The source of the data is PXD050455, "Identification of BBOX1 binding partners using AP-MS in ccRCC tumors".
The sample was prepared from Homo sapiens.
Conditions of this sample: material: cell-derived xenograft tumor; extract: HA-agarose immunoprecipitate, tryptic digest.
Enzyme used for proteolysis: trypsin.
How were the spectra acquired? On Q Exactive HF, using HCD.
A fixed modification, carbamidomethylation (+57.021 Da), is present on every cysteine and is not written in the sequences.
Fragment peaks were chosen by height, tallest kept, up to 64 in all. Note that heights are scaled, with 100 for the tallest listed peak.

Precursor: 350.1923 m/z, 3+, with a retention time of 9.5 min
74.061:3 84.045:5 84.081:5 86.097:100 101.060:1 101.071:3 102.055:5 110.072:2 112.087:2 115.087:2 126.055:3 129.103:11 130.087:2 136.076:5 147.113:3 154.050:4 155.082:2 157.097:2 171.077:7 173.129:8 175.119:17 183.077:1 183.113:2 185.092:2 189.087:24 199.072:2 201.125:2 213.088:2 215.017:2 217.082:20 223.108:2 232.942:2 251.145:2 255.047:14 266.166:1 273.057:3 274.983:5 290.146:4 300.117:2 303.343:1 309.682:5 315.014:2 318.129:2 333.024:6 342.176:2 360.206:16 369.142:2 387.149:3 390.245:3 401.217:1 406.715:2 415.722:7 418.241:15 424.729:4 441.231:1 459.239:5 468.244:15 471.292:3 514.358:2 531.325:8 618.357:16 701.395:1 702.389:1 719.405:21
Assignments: 175.119 (y1 +R), 290.146 (y2 +D), 418.241 (y3 +K), 531.325 (y4 +I), 266.166 (y4++), 618.357 (y5 +S), 309.682 (y5++), 719.405 (y6 +T), 360.206 (y6++), 424.729 (y7++ +E), 468.244 (y8++ +S), 201.125 (b2 +LS), 401.217 (y3-NH3), 701.395 (y6-H2O), 415.722 (y7-H2O++), 459.239 (y8-H2O++), 183.113 (b2-H2O), 173.129 (a2), 171.077 (int(TS-H2O)), 189.087 (int(TS)), 199.072 (int(SE-H2O)), 217.082 (int(SE)), 300.117 (int(SET-H2O)), 318.129 (int(SET)), 74.061 (imm(T)), 84.045 (imm(E-H2O)), 84.081 (imm(K-NH3)), 86.097 (imm(L/I)), 102.055 (imm(E)), 112.087 (imm(R-NH3))
Candidate: LSETSIKDR
Certainty: confident
Alternative assignments: n/a
Monoisotopic mass: 1047.5560 Da; Intensity explained: 76%; Bond coverage: 8 of 8; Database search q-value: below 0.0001; Organism: Homo sapiens